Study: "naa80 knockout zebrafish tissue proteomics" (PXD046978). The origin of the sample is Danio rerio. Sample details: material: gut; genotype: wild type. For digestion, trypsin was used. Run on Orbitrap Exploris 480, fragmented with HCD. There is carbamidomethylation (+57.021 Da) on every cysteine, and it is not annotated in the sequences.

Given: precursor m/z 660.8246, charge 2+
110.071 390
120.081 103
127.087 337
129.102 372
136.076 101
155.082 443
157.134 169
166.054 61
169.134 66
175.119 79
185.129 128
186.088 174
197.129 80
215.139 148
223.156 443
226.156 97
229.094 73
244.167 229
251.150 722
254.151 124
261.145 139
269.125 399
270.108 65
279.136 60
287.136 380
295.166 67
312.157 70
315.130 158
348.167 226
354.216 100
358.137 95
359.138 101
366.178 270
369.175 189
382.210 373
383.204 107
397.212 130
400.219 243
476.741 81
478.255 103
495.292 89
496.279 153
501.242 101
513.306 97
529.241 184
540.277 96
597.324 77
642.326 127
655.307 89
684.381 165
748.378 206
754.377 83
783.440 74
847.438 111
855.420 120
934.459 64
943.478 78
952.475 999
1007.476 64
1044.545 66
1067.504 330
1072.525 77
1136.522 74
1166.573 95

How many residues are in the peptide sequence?
The peptide has 12 residues.

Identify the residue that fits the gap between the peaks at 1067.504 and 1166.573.
The residue matching the gap of 99.069 is valine (V), residue mass 99.068.

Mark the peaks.
175.119 is y1 +R | 540.277 is y4 +TTY | 655.307 is y5 +D | 754.377 is y6 +V | 855.420 is y7 +T | 952.475 is y8 +P | 476.741 is y8(2+) | 1067.504 is y9 +D | 1166.573 is y10 +V | 155.082 is b2 +GP | 254.151 is b3 +V | 369.175 is b4 +D | 934.459 is y8-H2O | 127.087 is a2 | 226.156 is a3 | 312.157 is int PVD | 136.076 is immonium Y

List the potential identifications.
GPVDPTVDTTYR [0.99]